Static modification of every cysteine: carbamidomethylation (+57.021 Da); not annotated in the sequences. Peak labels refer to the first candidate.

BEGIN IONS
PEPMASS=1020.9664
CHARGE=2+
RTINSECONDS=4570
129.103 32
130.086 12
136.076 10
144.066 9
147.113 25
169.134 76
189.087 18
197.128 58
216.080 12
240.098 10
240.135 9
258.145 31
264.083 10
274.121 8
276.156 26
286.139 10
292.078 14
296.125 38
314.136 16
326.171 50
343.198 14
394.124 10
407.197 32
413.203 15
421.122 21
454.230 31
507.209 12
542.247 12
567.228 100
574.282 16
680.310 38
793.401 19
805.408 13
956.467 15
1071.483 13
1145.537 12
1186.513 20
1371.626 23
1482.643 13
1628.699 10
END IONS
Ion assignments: y1+ +K (147.113) | y2+ +E (276.156) | y3+ +M (407.197) | y4+ +C (567.228) | y5+ +I (680.310) | y6+ +L (793.401) | y7+ +Y (956.467) | y8+ +D (1071.483) | y9+ +D (1186.513) | y11+ +GK (1371.626) | b3+ +DTP (314.136) | b4+ +V (413.203) | b5+ +E (542.247) | y1-H2O+ (129.103) | y1-NH3+ (130.086) | y2-H2O+ (258.145) | b3-H2O+ (296.125) | a2+ (189.087) | a3+ (286.139) | int. PV-CO (169.134) | int. PV (197.128) | int. CM-CO (264.083) | int. IC (274.121) | int. CM (292.078) | int. PVE (326.171) | int. DDY (394.124) | int. CME (421.122) | int. PVEQ (454.230) | int. DDYL (507.209) | imm. Y (136.076)
Proposed sequence: DTPVEQGKDDYLICMEK - 0.99
Mods: only the fixed ones
Calculated monoisotopic mass: 2039.9180 Da
Share of listed intensity explained: 87%
Backbone bonds with an ion: 13 of 16
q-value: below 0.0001
Organism: Proteus mirabilis
Measured neutral mass: 2039.918 Da
Order not fixed by the main ion series: D1-P3, G7-K8

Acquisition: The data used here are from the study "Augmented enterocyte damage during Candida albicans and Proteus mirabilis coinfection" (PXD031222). Species in the dataset: Candida albicans and Proteus mirabilis HI4320. The sample: strain: HI4320; medium: KBM cell culture medium; treatment: none (unconditioned medium); time: 5 h. Proteins were subjected to digestion with trypsin. The mass spectrometer used for acquisition was Q Exactive HF.